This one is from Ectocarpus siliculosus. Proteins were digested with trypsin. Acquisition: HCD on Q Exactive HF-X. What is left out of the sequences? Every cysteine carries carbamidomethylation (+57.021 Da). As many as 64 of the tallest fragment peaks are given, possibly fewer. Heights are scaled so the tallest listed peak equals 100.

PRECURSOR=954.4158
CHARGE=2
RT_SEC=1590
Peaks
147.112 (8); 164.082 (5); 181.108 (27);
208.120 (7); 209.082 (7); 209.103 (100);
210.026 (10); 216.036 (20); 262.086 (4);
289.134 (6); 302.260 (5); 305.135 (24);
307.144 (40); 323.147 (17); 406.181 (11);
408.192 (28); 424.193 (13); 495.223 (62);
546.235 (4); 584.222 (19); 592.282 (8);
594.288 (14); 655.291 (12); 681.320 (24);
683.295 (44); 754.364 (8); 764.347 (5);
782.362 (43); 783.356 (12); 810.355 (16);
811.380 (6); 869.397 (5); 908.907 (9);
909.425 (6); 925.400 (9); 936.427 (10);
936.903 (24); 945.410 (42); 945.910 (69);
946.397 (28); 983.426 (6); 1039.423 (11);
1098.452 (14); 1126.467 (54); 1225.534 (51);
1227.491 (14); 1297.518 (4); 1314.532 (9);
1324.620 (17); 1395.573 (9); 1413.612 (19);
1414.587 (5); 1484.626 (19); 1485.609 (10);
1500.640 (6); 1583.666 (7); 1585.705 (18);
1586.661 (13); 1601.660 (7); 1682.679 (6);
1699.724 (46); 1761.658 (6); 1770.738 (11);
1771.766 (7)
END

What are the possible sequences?
1. HANTCVVSNDESVSTCK (almost certain, 99%)

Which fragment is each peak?
* 147.112 = y1
* 181.108 = a2
* 209.103 = b2
* 262.086 = int. TC
* 289.134 = y2-H2O
* 305.135 = b3-H2O
* 307.144 = y2
* 323.147 = b3
* 406.181 = b4-H2O
* 408.192 = y3
* 424.193 = b4
* 495.223 = y4
* 584.222 = b5
* 594.288 = y5
* 681.320 = y6
* 683.295 = b6
* 754.364 = a7
* 764.347 = b7-H2O
* 782.362 = b7
* 810.355 = y7
* 869.397 = b8
* 925.400 = y8
* 945.410 = precursor-H2O++
* 945.910 = precursor-NH3++
* 983.426 = b9
* 1039.423 = y9
* 1098.452 = b10
* 1126.467 = y10
* 1225.534 = y11
* 1227.491 = b11
* 1297.518 = b12-NH3
* 1314.532 = b12
* 1324.620 = y12
* 1395.573 = b13-H2O
* 1413.612 = b13
* 1484.626 = y13
* 1500.640 = b14
* 1583.666 = b15-H2O
* 1585.705 = y14
* 1601.660 = b15
* 1682.679 = y15-NH3
* 1699.724 = y15
* 1770.738 = y16

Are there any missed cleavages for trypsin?
None.

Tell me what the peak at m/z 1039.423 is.
The ion y9 gives the peak at m/z 1039.423; it corresponds to the last 9 residues (NDESVSTCK), charge 1+.

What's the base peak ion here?
Assignment for m/z 209.103: b2, i.e. the first 2 residues (HA), charge 1+.